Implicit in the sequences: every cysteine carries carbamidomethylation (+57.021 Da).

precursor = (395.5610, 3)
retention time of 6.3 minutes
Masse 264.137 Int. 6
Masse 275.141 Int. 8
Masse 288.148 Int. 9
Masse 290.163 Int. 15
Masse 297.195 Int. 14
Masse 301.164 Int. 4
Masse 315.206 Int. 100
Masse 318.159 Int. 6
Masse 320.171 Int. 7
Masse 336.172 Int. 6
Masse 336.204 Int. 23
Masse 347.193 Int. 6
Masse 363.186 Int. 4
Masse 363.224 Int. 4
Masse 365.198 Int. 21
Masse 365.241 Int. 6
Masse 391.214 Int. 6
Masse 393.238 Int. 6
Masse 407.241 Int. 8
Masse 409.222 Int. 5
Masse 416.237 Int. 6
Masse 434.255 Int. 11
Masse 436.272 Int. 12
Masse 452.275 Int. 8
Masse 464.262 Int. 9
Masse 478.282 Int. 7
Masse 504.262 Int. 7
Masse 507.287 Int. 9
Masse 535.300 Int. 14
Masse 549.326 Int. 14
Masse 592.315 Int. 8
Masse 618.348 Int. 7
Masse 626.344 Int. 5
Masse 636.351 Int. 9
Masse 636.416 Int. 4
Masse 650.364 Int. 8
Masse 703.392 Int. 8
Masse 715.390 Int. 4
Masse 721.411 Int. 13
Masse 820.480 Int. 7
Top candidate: GAVHVATPHPAK (highly likely, 90%)
Molecular formula: C53H85N17O14; Calculated mass: 1183.6462 Da; Precursor mass error: +12.6 ppm; Share of listed intensity explained: 69%
Annotated peaks: 315.206 is y3, 336.204 is internal VHV, 365.198 is b4, 535.300 is b6, 549.326 is y5, 297.195 is y3-H2O, 721.411 is y7, 436.272 is a5, 434.255 is y4-H2O, 636.351 is b7, 464.262 is b5, 407.241 is internal AVHV, 703.392 is y7-H2O, 650.364 is y6, 618.348 is b7-H2O, 820.480 is y8, 336.172 is internal TPH, 318.159 is internal TPH-H2O, 409.222 is internal HVAT, 715.390 is b8-H2O

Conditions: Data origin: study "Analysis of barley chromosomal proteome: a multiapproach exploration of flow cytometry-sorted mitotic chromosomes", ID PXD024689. Organism: Hordeum vulgare. The sample: strain: Morex. Cleavage enzyme: trypsin. Mass spectrometer: maXis.